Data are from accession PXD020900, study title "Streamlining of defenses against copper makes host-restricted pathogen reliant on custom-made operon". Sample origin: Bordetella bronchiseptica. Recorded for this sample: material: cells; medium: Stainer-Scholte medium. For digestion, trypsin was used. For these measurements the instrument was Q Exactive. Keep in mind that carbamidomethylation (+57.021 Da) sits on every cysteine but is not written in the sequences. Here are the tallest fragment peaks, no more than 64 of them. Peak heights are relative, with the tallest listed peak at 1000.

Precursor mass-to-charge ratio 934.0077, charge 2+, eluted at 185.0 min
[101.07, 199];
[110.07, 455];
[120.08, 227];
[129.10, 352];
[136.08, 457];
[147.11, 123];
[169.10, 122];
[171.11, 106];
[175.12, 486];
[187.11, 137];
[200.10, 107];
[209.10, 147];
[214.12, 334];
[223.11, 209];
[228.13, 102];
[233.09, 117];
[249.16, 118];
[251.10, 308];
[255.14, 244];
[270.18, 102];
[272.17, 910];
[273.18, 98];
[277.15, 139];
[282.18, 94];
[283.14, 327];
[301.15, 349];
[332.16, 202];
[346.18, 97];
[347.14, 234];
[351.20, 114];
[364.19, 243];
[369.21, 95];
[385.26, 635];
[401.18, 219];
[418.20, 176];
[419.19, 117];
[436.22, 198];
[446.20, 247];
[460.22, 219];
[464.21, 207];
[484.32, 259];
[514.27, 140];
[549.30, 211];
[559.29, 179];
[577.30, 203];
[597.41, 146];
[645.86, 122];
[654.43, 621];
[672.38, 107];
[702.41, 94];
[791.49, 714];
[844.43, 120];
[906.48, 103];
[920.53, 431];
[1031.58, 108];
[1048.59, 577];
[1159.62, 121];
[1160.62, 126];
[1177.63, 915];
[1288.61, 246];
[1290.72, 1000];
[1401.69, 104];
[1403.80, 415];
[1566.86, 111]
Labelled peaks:
y1 +R 175.12
y2 +P 272.17
y3 +L 385.26
y4 +V 484.32
y5 +L 597.41
y6 +G 654.43
y7 +H 791.49
y8 +E 920.53
y9 +Q 1048.59
y10 +E 1177.63
y11 +L 1290.72
y11 2+ 645.86
y12 +L 1403.80
y12 2+ 702.41
y13 +Y 1566.86
b3 +GGV 214.12
b4 +S 301.15
b5 +Y 464.21
b6 +L 577.30
y2-NH3 255.14
y10-H2O 1159.62
b4-H2O 283.14
b5-H2O 446.20
b6-H2O 559.29
b7-H2O 672.38
a5 436.22
a6 549.30
internal-VS-H2O 169.10
internal-GL 171.11
internal-VS 187.11
internal-SY-CO 223.11
internal-SY-H2O 233.09
internal-YL-CO 249.16
internal-SY 251.10
internal-GLV 270.18
internal-YL 277.15
internal-SYL-H2O 346.18
internal-SYL 364.19
imm. Q 101.07
imm. H 110.07
imm. Y 136.08
y10-H2O iso1 1160.62
First choice: GGVSYLLEQEHGLVLPR
Confidence in the match: firm
Other possibilities: none found
Mods: none | Formula: C84H135N23O25 | Calculated monoisotopic mass: 1865.9999 Da | Bond coverage: 14 of 16 | From protein: 2-isopropylmalate synthase (leuA, A0ABR4RF75) | Residues: 387-403 | Order not shown by the fragments: G1-V3